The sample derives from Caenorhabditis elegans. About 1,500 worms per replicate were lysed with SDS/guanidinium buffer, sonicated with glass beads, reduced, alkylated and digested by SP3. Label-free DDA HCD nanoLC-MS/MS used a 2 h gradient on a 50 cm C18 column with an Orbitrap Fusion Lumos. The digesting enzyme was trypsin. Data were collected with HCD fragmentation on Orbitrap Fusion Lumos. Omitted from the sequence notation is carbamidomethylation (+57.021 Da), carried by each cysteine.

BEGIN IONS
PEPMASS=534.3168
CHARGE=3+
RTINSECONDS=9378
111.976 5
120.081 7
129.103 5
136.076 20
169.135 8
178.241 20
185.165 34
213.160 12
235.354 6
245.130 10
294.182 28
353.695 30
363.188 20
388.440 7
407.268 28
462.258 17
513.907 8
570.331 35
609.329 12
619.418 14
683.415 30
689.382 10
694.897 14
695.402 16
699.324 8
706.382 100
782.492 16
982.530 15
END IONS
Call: IVPPVIYLPFVSEK - confident
Mods: none
Formula: C80H125N15O19
Theoretical neutral mass: 1599.9276 Da
Error: +0.6 ppm
Backbone bonds with an ion: 8 of 13
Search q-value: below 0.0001
Protein match: BIG2 domain-containing protein (npp-12, P91495)
Peak labels:
immonium F	120.081
y1-H2O	129.103
immonium Y	136.076
a2	185.165
b2	213.160
internal PF	245.130
internal VPP	294.182
y6++	353.695
y3	363.188
b4	407.268
y4	462.258
internal PPVIY	570.331
y5	609.329
b6	619.418
internal PPVIYL	683.415
y12++	694.897
y12++ iso1	695.402
y6	706.382
b7	782.492
y8	982.530